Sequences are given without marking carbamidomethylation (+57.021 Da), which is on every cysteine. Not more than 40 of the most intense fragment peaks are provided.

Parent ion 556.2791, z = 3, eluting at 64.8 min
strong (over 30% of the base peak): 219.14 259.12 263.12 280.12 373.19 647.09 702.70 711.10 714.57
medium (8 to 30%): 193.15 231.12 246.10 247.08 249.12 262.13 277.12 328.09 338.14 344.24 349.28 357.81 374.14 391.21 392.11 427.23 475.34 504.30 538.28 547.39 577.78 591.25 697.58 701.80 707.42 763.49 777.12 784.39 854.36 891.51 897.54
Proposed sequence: NMQN[Deamidated]VEHVPLTLDR
Confidence: moderate
Competing matches: N[Deamidated]MQNVEHVPLTLDR - very low
Protein match: Proteasome subunit beta type-1 (Psmb1, O09061) | Species: Mus musculus
Assigned peaks (best match):
b2: 246.10
y6^2: 357.81
y4: 504.30
y11^2: 647.09
y12^2: 711.10
y6: 714.57
y13^2: 777.12
b7: 854.36

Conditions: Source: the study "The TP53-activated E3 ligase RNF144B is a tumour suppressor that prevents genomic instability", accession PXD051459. Source species: Mus musculus. The study asks which proteins the TP53 target E3 ubiquitin ligase RNF144B controls during suppression of transformation. Oncogene-expressing (E1A and HRas G12V) mouse embryonic fibroblasts carrying a control shRNA against Renilla luciferase or an shRNA against Rnf144b were compared by label-free steady-state proteomics in three biological replicates each. Protease used: trypsin. The peptide ions were fragmented by HCD; the mass spectrometer was Orbitrap Eclipse. Low-resolution MS/MS; allow 0.5 m/z on fragment masses.